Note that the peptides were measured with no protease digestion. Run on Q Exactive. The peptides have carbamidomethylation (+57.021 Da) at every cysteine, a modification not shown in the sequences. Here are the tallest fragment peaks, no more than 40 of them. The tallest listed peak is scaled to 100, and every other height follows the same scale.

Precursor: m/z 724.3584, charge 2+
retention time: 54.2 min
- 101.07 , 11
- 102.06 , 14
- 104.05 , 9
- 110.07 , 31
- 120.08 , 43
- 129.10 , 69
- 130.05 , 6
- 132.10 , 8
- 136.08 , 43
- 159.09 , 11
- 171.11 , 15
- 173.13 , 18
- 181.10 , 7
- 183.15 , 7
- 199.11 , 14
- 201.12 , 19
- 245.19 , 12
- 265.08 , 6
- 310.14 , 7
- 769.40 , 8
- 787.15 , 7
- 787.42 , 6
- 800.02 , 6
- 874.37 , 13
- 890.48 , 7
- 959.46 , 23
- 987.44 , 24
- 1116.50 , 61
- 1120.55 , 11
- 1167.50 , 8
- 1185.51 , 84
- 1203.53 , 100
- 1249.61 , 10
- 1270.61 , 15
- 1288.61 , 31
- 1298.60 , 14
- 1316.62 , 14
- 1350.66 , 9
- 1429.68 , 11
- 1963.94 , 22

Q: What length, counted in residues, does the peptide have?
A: The peptide has 12 residues.

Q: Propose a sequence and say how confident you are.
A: PTETERCIESLI (confidence 99%)

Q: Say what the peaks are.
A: 1203.53 = b10, 1185.51 = b10-H2O, 1116.50 = b9, 1288.61 = a11, 201.12 = internal SL, 173.13 = internal SL-CO, 171.11 = a2, 1298.60 = b11-H2O, 199.11 = b2, 102.06 = imm(E), 1316.62 = b11, 874.37 = b7, 245.19 = y2, 1120.55 = y9, 1249.61 = y10, 1350.66 = y11, 132.10 = y1, 310.14 = b3-H2O, 181.10 = b2-H2O, 890.48 = y7

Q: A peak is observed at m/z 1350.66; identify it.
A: The annotation at m/z 1350.66 is y11, which stands for the last 11 residues (TETERCIESLI), charge 1+.

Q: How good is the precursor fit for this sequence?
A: Error in ppm: -0.1 (calculated m/z 724.3585).